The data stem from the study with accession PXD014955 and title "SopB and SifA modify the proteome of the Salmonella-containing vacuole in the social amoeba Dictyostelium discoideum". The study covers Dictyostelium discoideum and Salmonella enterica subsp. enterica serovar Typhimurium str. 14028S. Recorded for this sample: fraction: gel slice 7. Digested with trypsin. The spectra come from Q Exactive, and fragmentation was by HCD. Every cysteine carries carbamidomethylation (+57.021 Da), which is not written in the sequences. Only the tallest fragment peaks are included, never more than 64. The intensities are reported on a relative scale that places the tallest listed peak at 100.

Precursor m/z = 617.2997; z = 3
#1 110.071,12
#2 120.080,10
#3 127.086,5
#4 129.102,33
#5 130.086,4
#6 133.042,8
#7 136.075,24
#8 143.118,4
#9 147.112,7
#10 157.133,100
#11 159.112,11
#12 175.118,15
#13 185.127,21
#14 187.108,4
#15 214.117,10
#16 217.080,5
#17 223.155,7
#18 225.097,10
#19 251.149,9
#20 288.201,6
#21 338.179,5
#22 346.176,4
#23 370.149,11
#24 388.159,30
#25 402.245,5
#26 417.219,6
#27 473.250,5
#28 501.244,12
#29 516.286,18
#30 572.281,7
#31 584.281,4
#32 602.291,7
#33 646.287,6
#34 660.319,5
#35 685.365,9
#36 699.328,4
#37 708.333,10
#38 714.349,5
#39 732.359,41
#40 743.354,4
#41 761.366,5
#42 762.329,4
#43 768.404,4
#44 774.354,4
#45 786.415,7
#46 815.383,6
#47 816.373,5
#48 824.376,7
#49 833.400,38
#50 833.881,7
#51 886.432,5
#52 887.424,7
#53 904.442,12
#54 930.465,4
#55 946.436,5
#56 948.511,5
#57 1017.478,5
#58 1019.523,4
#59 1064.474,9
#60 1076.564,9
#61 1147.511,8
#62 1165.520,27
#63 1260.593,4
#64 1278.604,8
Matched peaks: imm(H) at 110.071, imm(C(cam)) at 133.042, imm(Y) at 136.075, a2 at 157.133, y1 at 175.118, b2 at 185.127, TD internal at 217.080, HI-28 internal at 223.155, SH internal at 225.097, HI internal at 251.149, y2 at 288.201, SHI internal at 338.179, YSH-18 internal at 370.149, YSH internal at 388.159, y3 at 402.245, IYSH internal at 501.244, y4 at 516.286, b5 at 572.281, b6 at 685.365, y12-18(2+) at 699.328, y12(2+) at 708.333, y6-18 at 714.349, y6 at 732.359, b7-18 at 768.404, b7 at 786.415, y7-17 at 816.373, y14-18(2+) at 824.376, y7 at 833.400, y8-18 at 886.432, y8-17 at 887.424, y8 at 904.442, b8 at 946.436, b9 at 1017.478, y9 at 1064.474, y10-18 at 1147.511, y10 at 1165.520, y11-18 at 1260.593, y11 at 1278.604
Rank 1: AIYSHITCATDTNNIR
Match probability: 0.99
Modified residues: only the fixed ones; Monoisotopic mass: 1848.8788 Da; Error: -0.9 ppm; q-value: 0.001; Taxon: Dictyostelium discoideum; Measured neutral mass: 1848.877 Da; Residues whose order the peaks leave open: A1-I2, Y3-S4, D11-T12